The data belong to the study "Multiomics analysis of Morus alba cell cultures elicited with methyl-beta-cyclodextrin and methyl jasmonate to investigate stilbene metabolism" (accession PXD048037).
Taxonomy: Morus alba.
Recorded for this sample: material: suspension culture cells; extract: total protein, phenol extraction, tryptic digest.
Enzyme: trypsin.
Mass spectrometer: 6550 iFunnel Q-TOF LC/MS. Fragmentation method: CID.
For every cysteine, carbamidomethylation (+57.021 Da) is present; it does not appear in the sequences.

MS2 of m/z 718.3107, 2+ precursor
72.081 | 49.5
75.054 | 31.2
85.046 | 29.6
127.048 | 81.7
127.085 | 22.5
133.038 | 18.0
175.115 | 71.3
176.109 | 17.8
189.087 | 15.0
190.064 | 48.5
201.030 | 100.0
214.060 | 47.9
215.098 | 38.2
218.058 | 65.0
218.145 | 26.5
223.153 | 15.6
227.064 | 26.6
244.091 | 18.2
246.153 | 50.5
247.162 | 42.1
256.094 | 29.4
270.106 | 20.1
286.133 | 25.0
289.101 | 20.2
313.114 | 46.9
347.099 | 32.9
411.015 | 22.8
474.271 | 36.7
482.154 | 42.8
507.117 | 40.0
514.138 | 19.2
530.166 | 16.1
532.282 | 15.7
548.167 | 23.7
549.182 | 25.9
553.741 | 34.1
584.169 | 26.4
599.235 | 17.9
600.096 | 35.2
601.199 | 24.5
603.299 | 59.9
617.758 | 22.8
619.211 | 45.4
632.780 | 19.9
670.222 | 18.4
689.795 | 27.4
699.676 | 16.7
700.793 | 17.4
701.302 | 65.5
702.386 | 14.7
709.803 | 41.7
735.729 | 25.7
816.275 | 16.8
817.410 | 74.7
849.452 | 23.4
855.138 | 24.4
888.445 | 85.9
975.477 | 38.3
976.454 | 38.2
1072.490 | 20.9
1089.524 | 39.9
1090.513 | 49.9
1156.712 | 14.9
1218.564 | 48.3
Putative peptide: GCENSADVEDLAR (secure)
Molecular formula: C55H90N18O25S
Calculated mass: 1434.6045 Da
Error: +1.6 ppm
Backbone bonds with an ion: 10 of 12
Protein: Cysteine proteinase inhibitor (L484_024003, W9RNY7)
Residues: 47-59
Residues the ladder does not order: D10-L11, A12-R13
Annotated peaks:
72.081,imm V
190.064,a2
218.058,b2
246.153,y2
347.099,b3
474.271,y4
530.166,b5-H2O
548.167,b5
601.199,b6-H2O
603.299,y5
619.211,b6
689.795,y12^2+
702.386,y6
709.803,precursor-NH3^2+
816.275,b8-NH3
817.410,y7
888.445,y8
975.477,y9
1072.490,y10-NH3
1089.524,y10
1218.564,y11